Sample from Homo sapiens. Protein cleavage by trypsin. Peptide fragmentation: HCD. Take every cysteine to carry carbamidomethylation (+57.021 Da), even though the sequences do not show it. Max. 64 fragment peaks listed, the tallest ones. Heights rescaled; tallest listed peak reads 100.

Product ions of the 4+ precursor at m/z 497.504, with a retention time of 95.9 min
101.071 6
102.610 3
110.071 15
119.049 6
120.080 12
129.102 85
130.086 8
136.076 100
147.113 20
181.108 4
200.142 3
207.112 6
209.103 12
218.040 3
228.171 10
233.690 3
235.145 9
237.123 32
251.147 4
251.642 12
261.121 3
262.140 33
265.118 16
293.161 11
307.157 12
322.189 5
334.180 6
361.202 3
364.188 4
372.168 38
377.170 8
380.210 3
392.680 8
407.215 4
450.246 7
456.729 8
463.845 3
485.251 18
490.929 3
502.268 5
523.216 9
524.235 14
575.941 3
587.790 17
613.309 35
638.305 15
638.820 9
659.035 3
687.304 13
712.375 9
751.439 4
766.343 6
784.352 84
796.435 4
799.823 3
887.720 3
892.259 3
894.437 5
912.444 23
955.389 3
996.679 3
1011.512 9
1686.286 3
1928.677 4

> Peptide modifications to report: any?
No reportable modification.

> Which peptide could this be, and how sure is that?
YAHIQVTYVKPYFDDK
How sure: near certain
Alternatives: none

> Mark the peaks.
101.071 imm(Q); 110.071 imm(H); 120.080 imm(F); 129.102 y1-H2O; 130.086 y1-NH3; 136.076 imm(Y); 147.113 y1; 181.108 int(AH-CO); 207.112 a2; 209.103 int(AH); 228.171 int(VK); 237.123 int(TY-CO); 261.121 int(PY); 262.140 y2; 265.118 int(TY); 307.157 b5++; 322.189 int(AHI); 364.188 int(VTY); 372.168 b3; 377.170 y3; 392.680 y6++; 407.215 b7++; 450.246 int(AHIQ); 456.729 y7++; 485.251 b4; 523.216 int(PYFD); 524.235 y4; 587.790 y9++; 613.309 b5; 687.304 y5; 712.375 b6; 766.343 y6-H2O; 784.352 y6; 894.437 y7-H2O; 912.444 y7; 1011.512 y8

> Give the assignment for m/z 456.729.
At m/z 456.729: y7++, corresponding to the last 7 residues (KPYFDDK), charge 2+.

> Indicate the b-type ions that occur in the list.
b3, b4, b5, b6 and b7.